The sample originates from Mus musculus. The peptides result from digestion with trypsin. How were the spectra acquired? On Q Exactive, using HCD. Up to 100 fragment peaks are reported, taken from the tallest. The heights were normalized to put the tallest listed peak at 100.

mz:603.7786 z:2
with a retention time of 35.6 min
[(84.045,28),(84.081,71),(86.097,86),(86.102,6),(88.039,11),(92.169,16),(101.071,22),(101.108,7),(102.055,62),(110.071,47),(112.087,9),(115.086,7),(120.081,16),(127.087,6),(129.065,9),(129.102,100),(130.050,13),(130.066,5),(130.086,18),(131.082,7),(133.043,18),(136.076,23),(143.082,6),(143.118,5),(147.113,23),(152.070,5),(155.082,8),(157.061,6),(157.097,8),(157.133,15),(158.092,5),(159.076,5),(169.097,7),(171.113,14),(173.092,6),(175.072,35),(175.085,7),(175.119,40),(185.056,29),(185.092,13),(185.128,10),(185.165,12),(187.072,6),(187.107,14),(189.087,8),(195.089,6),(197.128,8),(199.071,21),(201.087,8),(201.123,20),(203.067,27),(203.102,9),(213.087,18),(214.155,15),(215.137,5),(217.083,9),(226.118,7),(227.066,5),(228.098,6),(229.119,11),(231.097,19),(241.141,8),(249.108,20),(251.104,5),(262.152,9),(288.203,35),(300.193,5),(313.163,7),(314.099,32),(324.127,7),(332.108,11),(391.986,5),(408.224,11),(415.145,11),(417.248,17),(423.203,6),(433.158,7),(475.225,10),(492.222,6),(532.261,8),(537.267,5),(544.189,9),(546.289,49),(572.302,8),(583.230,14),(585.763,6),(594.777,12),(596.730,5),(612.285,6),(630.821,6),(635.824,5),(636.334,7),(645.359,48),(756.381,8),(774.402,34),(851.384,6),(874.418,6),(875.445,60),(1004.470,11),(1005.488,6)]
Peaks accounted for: 175.12 [y1 +R], 288.20 [y2 +L], 417.25 [y3 +E], 546.29 [y4 +E], 645.36 [y5 +V], 774.40 [y6 +E], 875.45 [y7 +T], 203.07 [b2 +DS], 332.11 [b3 +E], 433.16 [b4 +T], 158.09 [y1-17], 756.38 [y6-18], 537.27 [y9-18^2], 185.06 [b2-18], 314.10 [b3-18], 415.15 [b4-18], 544.19 [b5-18], 88.04 [a1], 175.07 [a2], 594.78 [p-18^2], 84.05 [imm(E-18)], 86.10 [imm(L/I)], 102.06 [imm(E)], 112.09 [imm(R-17)]
Leading candidate: DSETEVEELR
How sure: 99%
Calculated monoisotopic mass: 1205.5412 Da; Precursor error: +1.2 ppm; Intensity explained: 42%; Backbone bonds with an ion: 8 of 9; From protein: Oxidation resistance protein 1 (Oxr1, Q4KMM3); Precursor neutral mass: 1205.543 Da